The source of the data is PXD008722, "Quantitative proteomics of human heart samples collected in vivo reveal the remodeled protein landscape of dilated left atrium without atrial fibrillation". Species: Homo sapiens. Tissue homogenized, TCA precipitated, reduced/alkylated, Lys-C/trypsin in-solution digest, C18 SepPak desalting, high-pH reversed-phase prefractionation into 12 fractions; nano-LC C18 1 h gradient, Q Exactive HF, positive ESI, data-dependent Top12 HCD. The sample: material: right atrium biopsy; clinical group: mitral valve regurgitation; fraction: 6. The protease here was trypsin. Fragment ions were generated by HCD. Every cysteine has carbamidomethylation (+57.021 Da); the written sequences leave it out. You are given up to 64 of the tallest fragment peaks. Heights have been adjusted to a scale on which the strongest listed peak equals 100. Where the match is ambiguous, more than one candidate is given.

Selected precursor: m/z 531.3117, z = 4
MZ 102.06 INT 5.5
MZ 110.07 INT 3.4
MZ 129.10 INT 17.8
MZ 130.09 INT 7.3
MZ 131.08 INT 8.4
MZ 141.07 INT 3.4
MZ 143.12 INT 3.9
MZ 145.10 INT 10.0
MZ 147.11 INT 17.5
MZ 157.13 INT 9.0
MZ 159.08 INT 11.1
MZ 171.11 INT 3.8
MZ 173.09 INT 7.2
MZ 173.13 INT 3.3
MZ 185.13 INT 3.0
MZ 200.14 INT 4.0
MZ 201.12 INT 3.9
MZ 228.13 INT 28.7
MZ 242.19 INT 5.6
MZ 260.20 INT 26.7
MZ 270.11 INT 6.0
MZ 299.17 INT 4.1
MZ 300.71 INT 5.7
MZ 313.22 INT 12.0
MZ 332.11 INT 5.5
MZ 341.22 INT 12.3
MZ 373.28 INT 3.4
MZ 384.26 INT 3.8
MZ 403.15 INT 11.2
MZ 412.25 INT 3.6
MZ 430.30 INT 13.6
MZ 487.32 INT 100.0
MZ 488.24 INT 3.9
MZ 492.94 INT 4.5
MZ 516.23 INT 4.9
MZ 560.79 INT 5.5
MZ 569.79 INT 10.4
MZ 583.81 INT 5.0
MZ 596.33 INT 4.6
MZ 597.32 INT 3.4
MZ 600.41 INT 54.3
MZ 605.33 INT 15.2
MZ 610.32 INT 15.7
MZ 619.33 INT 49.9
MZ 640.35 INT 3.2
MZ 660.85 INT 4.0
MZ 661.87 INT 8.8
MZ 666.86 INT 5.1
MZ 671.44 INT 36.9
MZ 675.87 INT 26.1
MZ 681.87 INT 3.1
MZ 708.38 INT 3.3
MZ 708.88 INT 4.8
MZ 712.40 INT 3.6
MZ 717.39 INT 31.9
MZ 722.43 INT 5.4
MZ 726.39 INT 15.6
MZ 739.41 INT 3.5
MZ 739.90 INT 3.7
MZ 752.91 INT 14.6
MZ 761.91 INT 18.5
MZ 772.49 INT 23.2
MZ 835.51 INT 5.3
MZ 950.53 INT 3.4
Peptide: ASEDLKKHGATVLTALGGILK, 99%
Monoisotopic mass: 2121.2158 Da; Explained intensity: 86%; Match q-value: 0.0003; Protein: Myoglobin (MB, P02144); Position in protein: 58-78; Precursor neutral mass: 2121.218 Da
Interpreted peaks: 102.06 is E immonium, 110.07 is H immonium, 129.10 is y1-H2O, 130.09 is y1-NH3, 131.08 is a2, 141.07 is b2-H2O, 143.12 is int. LG-CO, 145.10 is int. AT-CO, 147.11 is y1, 157.13 is int. AL-CO, 159.08 is b2, 171.11 is int. LG, 173.09 is int. AT, 173.13 is int. TV-CO, 185.13 is int. AL, 201.12 is int. TV, 228.13 is int. LGG, 242.19 is y2-H2O, 260.20 is y2, 270.11 is b3-H2O, 299.17 is int. ALGG, 300.71 is y6++, 332.11 is int. SED, 341.22 is int. LGGI, 373.28 is y3, 403.15 is b4, 430.30 is y4, 487.32 is y5, 488.24 is a5, 516.23 is b5, 560.79 is b11-H2O++, 569.79 is b11++, 600.41 is y6, 610.32 is b12-H2O++, 619.33 is b12++, 666.86 is b13-H2O++, 671.44 is y7, 675.87 is b13++, 717.39 is b14-H2O++, 726.39 is b14++, 752.91 is b15-H2O++, 761.91 is b15++, 772.49 is y8